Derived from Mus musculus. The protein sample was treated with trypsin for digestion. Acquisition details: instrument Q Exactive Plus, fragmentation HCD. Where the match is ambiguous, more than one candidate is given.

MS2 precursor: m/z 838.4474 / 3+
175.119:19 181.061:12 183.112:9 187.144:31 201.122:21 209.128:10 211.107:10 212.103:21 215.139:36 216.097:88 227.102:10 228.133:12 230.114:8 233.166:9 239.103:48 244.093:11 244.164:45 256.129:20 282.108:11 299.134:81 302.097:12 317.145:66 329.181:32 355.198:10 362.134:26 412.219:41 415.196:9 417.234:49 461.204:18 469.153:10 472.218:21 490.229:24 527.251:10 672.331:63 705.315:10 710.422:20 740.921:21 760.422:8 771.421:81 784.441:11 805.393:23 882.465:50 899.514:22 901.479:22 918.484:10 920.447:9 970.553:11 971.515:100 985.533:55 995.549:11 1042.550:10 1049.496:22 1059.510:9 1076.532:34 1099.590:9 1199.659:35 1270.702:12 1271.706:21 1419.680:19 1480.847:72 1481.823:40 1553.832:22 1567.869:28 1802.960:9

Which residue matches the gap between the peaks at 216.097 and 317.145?
The residue mass of threonine (T) is 101.048, which matches the gap of 101.048.

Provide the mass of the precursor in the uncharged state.
Evaluating 3 × (m/z − 1.00728) gives 2512.320 Da.

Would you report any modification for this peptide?
No, there is none to report.

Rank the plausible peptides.
1. SQTLNPASFSPLATQAKPEKPSTL (0.99)

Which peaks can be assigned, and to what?
int. NP (212.103); y2-18 (215.139); b2 (216.097); int. PE (227.102); int. LN (228.133); int. QT (230.114); int. PAS (256.129); b3-18 (299.134); b3 (317.145); y6-17^2 (329.181); int. KPE (355.198); b4-18 (412.219); y4 (417.234); int. PASFS (490.229); b5-17 (527.251); y14^2 (740.921); y7 (771.421); y15^2 (784.441); y8 (899.514); y17^2 (901.479); y9 (970.553); y19^2 (985.533); y20^2 (1042.550); y11 (1199.659); y12 (1270.702); y14 (1480.847); y15 (1567.869)

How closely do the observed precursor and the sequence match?
That is an error of +1.2 ppm, since the calculated m/z is 838.4464.

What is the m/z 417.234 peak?
m/z 417.234 = y4; the last 4 residues (PSTL), charge 1+.